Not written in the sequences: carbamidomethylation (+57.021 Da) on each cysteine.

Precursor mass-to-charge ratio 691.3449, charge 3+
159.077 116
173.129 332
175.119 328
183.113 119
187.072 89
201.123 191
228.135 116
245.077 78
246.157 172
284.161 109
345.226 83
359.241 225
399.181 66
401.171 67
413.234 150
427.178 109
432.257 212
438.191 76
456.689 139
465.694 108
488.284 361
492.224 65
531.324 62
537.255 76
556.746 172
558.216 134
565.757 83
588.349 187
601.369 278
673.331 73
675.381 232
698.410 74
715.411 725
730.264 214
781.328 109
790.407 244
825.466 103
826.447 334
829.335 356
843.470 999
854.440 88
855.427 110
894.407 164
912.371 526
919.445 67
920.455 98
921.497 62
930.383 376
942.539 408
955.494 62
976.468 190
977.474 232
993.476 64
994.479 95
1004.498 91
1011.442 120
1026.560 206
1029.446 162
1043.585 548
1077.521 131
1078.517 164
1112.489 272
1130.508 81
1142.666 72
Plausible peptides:
1) MTGHMGDVTVTVQNLEIAR (confident)
Explained intensity: 71%; Neutral mass: 2071.013 Da
Annotated peaks: y1 (175.119); y2 (246.157); y3 (359.241); y4 (488.284); y5 (601.369); y6 (715.411); y7 (843.470); y8 (942.539); y9 (1043.585); b4 (427.178); b5 (558.216); b7 (730.264); b8 (829.335); b9 (930.383); b9²⁺ (465.694); b10 (1029.446); b11 (1130.508); b11²⁺ (565.757); y7-H2O (825.466); y7-NH3 (826.447); y7-H2O²⁺ (413.234); y9-NH3 (1026.560); b9-H2O (912.371); b9-H2O²⁺ (456.689); b10-H2O (1011.442); b11-H2O (1112.489); b11-H2O²⁺ (556.746); a4 (399.181); int(TG) (159.077); int(VT-CO) (173.129); int(VT-H2O) (183.113); int(VT) (201.123); int(VQ) (228.135)

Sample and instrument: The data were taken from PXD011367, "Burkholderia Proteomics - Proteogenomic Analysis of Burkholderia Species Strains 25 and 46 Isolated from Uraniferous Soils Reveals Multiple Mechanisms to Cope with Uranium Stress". Derived from Burkholderia sp. H5.7(2011). Experimental condition: strain: SRS-46; genome: SAMN08567954; material: cells; treatment: untreated (no uranium); dose: 0 µM uranium; time: 1 day; medium: 4 M medium with 0.04% yeast extract. Enzyme used for proteolysis: trypsin. The experiment used Q Exactive as its mass spectrometer.